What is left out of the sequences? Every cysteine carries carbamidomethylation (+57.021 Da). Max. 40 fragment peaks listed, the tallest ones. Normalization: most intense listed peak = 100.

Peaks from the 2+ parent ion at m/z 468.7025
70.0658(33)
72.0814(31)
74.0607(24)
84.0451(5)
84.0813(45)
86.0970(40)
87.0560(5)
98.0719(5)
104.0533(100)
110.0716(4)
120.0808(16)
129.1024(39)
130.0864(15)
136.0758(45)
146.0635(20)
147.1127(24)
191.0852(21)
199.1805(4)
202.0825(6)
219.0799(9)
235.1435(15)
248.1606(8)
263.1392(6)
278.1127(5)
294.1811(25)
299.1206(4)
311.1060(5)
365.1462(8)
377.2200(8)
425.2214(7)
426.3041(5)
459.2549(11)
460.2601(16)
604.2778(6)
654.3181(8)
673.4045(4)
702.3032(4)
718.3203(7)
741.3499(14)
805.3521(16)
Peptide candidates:
* MSNYM[Oxidation]FK [99%]
Elemental formula: C41H61N9O12S2; Monoisotopic mass: 935.3881 Da; Share of listed intensity explained: 62%; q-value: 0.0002; From protein: Phosphoribosylaminoimidazole-succinocarboxamide synthase (purC, B0MBN9); Organism: Anaerostipes caccae
Peak identities:
m/z 147.1127: y1
m/z 294.1811: y2
m/z 604.2778: y4
m/z 718.3203: y5
m/z 805.3521: y6
m/z 219.0799: b2
m/z 129.1024: y1-18
m/z 130.0864: y1-17
m/z 377.2200: y3-64
m/z 741.3499: y6-64
m/z 191.0852: a2
m/z 202.0825: int SN
m/z 278.1127: int NY
m/z 311.1060: int YM[Oxidation]
m/z 365.1462: int SNY
m/z 84.0813: imm. K-17
m/z 87.0560: imm. N
m/z 104.0533: imm. M
m/z 120.0808: imm. F
m/z 136.0758: imm. Y

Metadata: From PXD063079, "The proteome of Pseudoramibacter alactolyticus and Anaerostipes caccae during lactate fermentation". Species listed for the study: Anaerostipes caccae and Pseudoramibacter alactolyticus. Recorded for this sample: material: cells; time: mid-exponential phase. Proteins were digested with trypsin. Instrument and fragmentation method: Q Exactive, HCD.